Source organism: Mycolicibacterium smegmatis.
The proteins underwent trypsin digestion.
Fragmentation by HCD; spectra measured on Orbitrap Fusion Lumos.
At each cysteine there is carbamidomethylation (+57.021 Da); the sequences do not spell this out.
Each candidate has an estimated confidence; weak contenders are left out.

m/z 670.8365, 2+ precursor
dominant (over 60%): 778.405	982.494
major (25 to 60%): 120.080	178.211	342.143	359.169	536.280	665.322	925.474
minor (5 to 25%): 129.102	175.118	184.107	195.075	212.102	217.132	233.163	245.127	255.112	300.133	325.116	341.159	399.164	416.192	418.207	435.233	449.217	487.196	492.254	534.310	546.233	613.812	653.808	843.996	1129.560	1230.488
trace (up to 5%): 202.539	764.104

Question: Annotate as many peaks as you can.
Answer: y1+ +R (175.118); y3+ +PY (435.233); y4+ +T (536.280); y5+ +E (665.322); y6+ +I (778.405); y7+ +F (925.474); y8+ +G (982.494); y9+ +F (1129.560); y10++ +P (613.812); b2+ +NP (212.102); b3+ +F (359.169); b4+ +G (416.192); y3-NH3+ (418.207); b2-NH3+ (195.075); b3-H2O+ (341.159); b3-NH3+ (342.143); b4-NH3+ (399.164); b5-NH3+ (546.233); a2+ (184.107); PF-CO internal (217.132); PF internal (245.127); PFGF internal (449.217); F immonium (120.080)

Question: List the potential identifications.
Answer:
1. NPFGFIETPYR	0.99

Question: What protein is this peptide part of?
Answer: DNA-directed RNA polymerase subunit beta (rpoB, P60281), residues 498 to 508.

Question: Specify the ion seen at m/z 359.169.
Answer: The annotation at m/z 359.169 is b3+, which stands for the first 3 residues (NPF), charge 1+.

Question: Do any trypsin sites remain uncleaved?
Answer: Missed sites: 0.

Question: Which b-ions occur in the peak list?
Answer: b2, b3 and b4.